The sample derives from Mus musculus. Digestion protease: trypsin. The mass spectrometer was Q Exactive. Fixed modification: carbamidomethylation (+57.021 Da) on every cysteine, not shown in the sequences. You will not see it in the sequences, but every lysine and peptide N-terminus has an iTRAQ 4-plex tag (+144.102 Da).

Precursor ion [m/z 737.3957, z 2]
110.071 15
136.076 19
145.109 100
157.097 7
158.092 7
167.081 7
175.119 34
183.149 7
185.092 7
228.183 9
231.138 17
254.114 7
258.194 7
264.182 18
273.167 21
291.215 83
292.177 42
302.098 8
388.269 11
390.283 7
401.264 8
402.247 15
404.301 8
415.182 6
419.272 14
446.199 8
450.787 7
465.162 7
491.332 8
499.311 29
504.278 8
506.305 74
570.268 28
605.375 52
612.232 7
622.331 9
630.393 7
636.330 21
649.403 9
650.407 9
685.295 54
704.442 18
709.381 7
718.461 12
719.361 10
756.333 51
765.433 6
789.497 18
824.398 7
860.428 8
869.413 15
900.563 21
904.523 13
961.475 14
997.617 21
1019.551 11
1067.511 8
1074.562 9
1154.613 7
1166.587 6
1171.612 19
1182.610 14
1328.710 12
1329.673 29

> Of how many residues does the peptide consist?
Its length is 10 residues.

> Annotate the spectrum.
* 291.215 = y1
* 419.272 = y2
* 506.305 = y3
* 605.375 = y4
* 718.461 = y5
* 789.497 = y6
* 904.523 = y7
* 1019.551 = y8
* 1182.610 = y9
* 292.177 = b1
* 570.268 = b3
* 685.295 = b4
* 756.333 = b5
* 869.413 = b6
* 401.264 = y2-H2O
* 402.247 = y2-NH3
* 264.182 = a1
* 302.098 = internal DDA
* 415.182 = internal DDAI
* 465.162 = internal YDDA
* 136.076 = Y immonium
* 145.109 = whole tag

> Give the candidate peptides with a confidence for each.
FYDDAIVSQK - almost certain

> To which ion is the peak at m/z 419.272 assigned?
m/z 419.272, ion y2, the last 2 residues (QK), charge 1+.

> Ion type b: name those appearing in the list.
b1, b3, b4, b5 and b6.